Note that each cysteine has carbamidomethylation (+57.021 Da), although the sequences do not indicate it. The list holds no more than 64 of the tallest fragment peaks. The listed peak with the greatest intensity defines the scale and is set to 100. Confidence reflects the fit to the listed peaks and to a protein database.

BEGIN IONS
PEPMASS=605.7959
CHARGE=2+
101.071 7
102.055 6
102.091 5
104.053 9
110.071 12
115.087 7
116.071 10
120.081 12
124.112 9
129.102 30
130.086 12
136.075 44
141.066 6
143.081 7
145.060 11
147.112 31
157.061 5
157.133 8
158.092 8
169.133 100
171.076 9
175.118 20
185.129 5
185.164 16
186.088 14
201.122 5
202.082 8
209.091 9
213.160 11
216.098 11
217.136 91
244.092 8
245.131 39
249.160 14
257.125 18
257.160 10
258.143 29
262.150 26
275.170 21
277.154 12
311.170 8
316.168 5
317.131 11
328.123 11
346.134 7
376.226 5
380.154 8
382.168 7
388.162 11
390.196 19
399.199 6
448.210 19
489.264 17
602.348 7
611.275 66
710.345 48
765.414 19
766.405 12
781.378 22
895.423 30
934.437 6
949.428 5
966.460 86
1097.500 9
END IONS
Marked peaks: {"217.136": "a2", "966.460": "y9", "611.275": "y5", "710.345": "y6", "136.075": "imm Y", "245.131": "b2", "895.423": "y8", "262.150": "y2", "781.378": "y7", "175.118": "y1", "448.210": "y4", "257.125": "ANA internal", "186.088": "AN internal", "388.162": "MANA internal", "1097.500": "y10", "104.053": "imm M", "158.092": "y1-17", "102.055": "imm E", "316.168": "b3"}
Proposed peptides:
- IMANAVYGESR 99%
Modified residues: none
Elemental formula: C51H83N15O17S
Error: -3.3 ppm
Share of listed intensity explained: 49%
Bond coverage: 9 of 10
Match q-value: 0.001
Precursor neutral mass: 1209.577 Da
Residues the ladder does not order: G8-E9

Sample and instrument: The proteins had been digested by trypsin. The experiment used Q Exactive as its mass spectrometer. Fragment m/z values are singly charged equivalents where a charge could be assigned, and as recorded otherwise.